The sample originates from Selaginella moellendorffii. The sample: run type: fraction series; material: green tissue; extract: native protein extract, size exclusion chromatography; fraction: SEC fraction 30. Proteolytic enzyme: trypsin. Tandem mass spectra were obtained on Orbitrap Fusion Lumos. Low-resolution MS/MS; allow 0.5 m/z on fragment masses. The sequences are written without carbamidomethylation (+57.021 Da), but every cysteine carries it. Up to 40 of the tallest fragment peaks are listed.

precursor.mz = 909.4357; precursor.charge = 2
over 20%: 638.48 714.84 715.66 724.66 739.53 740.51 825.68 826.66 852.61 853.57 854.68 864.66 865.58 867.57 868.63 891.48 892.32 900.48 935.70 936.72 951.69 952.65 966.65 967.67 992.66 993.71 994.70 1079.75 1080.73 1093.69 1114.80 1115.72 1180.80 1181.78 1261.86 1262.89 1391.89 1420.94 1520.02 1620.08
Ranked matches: {"AQVEEFYVITW[Dioxidation]ESGK": "85%"}
Modifications: dioxidation on W11 | Calculated mass: 1816.8519 Da | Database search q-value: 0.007 | Precursor neutral mass: 1816.857 Da
Labelled peaks:
m/z 638.48: y5
m/z 739.53: y6 +T
m/z 852.61: y7 +I
m/z 951.69: y8 +V
m/z 1114.80: y9 +Y
m/z 1261.86: y10 +F
m/z 1520.02: y12 +EE
m/z 867.57: b7
m/z 966.65: b8 +V
m/z 1079.75: b9 +I
m/z 1180.80: b10 +T
m/z 900.48: precursor-H2O++
m/z 740.51: y6 13C
m/z 853.57: y7 13C
m/z 952.65: y8 13C
m/z 967.67: b8 13C
m/z 1115.72: y9 13C
m/z 1181.78: b10 13C
m/z 1262.89: y10 13C